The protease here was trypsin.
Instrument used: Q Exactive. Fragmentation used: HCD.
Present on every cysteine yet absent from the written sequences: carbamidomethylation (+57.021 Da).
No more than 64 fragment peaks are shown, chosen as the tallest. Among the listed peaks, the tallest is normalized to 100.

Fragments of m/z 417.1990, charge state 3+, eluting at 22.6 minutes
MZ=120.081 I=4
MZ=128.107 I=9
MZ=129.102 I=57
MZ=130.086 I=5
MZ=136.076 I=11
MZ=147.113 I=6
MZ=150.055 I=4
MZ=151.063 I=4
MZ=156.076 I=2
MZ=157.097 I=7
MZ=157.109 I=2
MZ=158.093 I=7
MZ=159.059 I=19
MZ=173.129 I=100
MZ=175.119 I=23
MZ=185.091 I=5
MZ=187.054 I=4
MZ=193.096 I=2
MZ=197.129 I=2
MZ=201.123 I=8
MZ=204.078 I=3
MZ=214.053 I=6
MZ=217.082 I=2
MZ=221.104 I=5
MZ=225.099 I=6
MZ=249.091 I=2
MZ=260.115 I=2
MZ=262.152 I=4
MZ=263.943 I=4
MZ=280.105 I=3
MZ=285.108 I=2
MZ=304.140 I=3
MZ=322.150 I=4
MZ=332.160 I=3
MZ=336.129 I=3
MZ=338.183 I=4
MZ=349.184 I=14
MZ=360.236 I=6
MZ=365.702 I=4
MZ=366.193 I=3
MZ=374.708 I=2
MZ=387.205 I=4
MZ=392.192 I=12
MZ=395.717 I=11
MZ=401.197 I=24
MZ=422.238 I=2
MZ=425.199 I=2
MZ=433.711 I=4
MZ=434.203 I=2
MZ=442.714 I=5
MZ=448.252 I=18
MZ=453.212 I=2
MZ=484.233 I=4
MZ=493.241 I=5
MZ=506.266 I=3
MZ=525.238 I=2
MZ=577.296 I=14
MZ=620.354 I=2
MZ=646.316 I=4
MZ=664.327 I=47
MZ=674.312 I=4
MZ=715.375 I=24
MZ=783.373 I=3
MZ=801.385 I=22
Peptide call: SLTM(ox)HSEVSSR, 99%
Chemical formula: C49H84N16O20S
Precursor error: -1.3 ppm
Explained intensity: 56%
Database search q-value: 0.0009
Neutral mass: 1248.575 Da
Specificity: one end was not made by the enzyme
Stretches of unproven order: S1-L2, T3-M4
Assignments:
175.119,y1
262.152,y2
349.184,y3
448.252,y4
577.296,y5
664.327,y6
801.385,y7
401.197,y7++
525.238,y9++
201.123,b2
157.109,y1-H2O
158.093,y1-NH3
332.160,y3-NH3
646.316,y6-H2O
783.373,y7-H2O
392.192,y7-H2O++
493.241,y9-CH4SO++
173.129,a2
217.082,int. SE
225.099,int. HS
249.091,int. TM(ox)
453.212,int. HSEV